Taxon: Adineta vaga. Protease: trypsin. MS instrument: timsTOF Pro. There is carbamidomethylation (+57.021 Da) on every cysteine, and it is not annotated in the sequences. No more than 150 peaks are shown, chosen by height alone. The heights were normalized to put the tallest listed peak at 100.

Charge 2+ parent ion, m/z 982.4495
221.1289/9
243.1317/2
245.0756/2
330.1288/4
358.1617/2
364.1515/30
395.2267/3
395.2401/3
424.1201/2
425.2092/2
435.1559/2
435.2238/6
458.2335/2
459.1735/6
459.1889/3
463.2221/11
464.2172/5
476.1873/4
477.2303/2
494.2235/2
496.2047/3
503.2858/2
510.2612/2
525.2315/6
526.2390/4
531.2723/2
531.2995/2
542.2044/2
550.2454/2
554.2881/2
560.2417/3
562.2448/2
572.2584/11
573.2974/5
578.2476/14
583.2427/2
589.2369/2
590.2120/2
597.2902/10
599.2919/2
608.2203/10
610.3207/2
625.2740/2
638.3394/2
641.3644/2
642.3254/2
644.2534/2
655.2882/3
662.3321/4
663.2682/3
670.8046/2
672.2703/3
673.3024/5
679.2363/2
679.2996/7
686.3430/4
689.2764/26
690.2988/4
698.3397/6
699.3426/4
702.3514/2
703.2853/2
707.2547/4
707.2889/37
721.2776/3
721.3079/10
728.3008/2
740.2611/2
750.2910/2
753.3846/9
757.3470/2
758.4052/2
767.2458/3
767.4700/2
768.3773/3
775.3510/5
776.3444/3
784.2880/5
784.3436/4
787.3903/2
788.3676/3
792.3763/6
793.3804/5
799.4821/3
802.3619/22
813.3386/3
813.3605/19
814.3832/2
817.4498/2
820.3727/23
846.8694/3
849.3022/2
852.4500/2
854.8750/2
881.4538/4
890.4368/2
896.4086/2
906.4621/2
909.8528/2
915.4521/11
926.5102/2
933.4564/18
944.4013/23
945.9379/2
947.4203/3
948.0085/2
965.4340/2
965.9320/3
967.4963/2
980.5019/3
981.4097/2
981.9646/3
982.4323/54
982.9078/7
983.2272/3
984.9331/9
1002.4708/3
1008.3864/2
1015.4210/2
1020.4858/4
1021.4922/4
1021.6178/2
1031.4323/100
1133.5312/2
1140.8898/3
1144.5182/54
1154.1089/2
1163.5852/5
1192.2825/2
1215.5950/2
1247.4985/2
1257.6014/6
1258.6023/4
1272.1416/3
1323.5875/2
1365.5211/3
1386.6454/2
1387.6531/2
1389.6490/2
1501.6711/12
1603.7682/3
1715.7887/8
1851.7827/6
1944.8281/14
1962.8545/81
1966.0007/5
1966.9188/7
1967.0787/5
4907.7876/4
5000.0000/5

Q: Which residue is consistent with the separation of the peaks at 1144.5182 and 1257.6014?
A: Here the gap is 113.0832, a match for leucine or isoleucine (L/I) with its residue mass of 113.0841.

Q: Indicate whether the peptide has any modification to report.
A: No modification to report.

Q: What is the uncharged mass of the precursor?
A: With 1.00728 as the proton mass, (m/z − 1.00728) × 2 = 1962.884 Da.

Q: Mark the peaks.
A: y9 1031.43 | y10 1144.52 | b6 707.29 | b3 364.15 | b6-H2O 689.28 | b7 820.37 | y8 944.40 | b7-H2O 802.36 | y7 813.36 | b8 933.46 | b5 578.25 | y13 1501.67 | b4 463.22 | b8-H2O 915.45 | y5 597.29 | a2 221.13 | y15 1715.79 | int(DVDE) 459.17 | y6 698.34 | y11 1257.60 | a7 792.38 | a4 435.22 | a7 13C 793.38 | y6 13C 699.34 | b9 13C 1021.49 | int(DVD) 330.13 | y11 13C 1258.60 | b9 1020.49 | b9-H2O 1002.47 | y3 395.23 | b5-H2O 560.24 | int(EI) 243.13 | y12 13C 1387.65 | int(DEI) 358.16 | y12 1386.65 | int(DE) 245.08 | b10-H2O 1133.53 | int(SMDT) 435.16 | y4 510.26

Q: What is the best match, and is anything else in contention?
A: TFDVDEIISMDTSDFTK
Confidence in the match: 0.99

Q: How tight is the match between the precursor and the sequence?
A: Computed m/z 982.4457, giving +3.9 ppm error.